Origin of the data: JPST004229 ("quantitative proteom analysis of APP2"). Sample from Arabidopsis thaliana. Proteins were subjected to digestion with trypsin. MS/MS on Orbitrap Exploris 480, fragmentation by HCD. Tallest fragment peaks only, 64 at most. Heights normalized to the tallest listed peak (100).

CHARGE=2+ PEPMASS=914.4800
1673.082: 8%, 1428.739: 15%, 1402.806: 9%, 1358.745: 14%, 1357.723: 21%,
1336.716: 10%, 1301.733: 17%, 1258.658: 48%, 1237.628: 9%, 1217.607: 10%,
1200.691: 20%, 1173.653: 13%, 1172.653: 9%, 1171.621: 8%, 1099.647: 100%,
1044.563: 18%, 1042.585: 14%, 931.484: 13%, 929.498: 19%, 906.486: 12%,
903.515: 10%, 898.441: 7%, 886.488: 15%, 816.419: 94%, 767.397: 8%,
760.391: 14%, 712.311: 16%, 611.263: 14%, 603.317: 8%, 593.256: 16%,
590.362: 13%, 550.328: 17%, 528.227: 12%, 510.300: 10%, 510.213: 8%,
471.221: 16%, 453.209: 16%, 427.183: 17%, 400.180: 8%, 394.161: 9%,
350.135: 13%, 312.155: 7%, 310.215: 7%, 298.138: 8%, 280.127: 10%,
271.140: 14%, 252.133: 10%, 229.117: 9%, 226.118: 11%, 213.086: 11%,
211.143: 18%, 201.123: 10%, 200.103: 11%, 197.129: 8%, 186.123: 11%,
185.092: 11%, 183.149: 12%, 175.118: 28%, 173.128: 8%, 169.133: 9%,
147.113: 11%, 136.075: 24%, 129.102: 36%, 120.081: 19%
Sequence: EAAQAVSELIPSTENLR
Confidence: 0.99
Could also be: -
Error: +4.4 ppm
Share of listed intensity explained: 28%
Cleavages seen: 8 of 16
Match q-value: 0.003
Measured neutral mass: 1826.945 Da
Marked peaks: 175.118 is y(1); 816.419 is y(7); 929.498 is y(8); 1042.585 is y(9); 1171.621 is y(10); 1258.658 is y(11); 1357.723 is y(12); 400.180 is b(4); 471.221 is b(5); 453.209 is b(5)-H2O; 271.140 is internal-AAQ